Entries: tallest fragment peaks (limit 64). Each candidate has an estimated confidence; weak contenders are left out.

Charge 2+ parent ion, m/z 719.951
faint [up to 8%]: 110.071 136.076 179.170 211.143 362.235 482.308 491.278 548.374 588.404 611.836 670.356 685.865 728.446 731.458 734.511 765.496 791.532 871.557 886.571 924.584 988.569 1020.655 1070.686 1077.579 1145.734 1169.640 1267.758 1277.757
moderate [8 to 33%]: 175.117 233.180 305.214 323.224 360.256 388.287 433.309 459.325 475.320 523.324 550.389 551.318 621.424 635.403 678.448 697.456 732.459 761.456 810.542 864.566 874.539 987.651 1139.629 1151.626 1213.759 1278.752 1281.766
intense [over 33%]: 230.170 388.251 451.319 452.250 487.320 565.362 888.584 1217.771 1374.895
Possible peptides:
1. (tmtpro)-M(ox)VPLLNK(tmtpro) | confident, 99%
Molecular formula: C53[13C]14H117N11[15N]4O16S | Monoisotopic mass: 1437.8875 Da | Share of listed intensity explained: 44% | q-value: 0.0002 | From protein: Junction plakoglobin (Jup, Q02257) | Protein positions: 273-279 | Organism: Mus musculus | Precursor neutral mass: 1437.887 Da | Order not shown by the fragments: none
What each peak is: 451.319 (y1); 565.362 (y2); 678.448 (y3); 791.532 (y4); 888.584 (y5); 987.651 (y6); 452.250 (b1); 551.318 (b2); 761.456 (b4); 874.539 (b5); 433.309 (y1-H2O); 871.557 (y5-NH3); 487.320 (b2-CH4SO); 697.456 (b4-CH4SO); 810.542 (b5-CH4SO); 924.584 (b6-CH4SO); 523.324 (a2); 305.214 (intact tag)

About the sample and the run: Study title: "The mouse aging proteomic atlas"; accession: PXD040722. The sample originates from Mus musculus. Proteolytic enzyme: trypsin. Note that the instrument was Orbitrap Fusion Lumos.